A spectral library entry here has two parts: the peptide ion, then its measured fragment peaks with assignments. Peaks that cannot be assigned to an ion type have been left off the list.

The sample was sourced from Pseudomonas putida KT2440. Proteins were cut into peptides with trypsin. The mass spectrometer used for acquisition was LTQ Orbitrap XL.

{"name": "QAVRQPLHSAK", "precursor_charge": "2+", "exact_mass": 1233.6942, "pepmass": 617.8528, "moz": [110.072, 129.102, 147.113, 200.104, 218.151, 305.181, 442.242, 465.771, 500.278, 509.286, 535.797, 544.799, 583.338, 608.847, 609.346, 793.471, 930.534], "height": [27, 32, 19, 5, 5, 57, 10, 29, 21, 25, 18, 26, 10, 78, 100, 31, 25], "ann": ["imm. H", "y1-18", "y1", "b2", "y2", "y3", "y4", "b8^2", "b9-18^2", "b9^2", "b10-18^2", "b10^2", "b5", "parent-18^2", "parent-17^2", "b7", "b8"]}
Match probability: 99%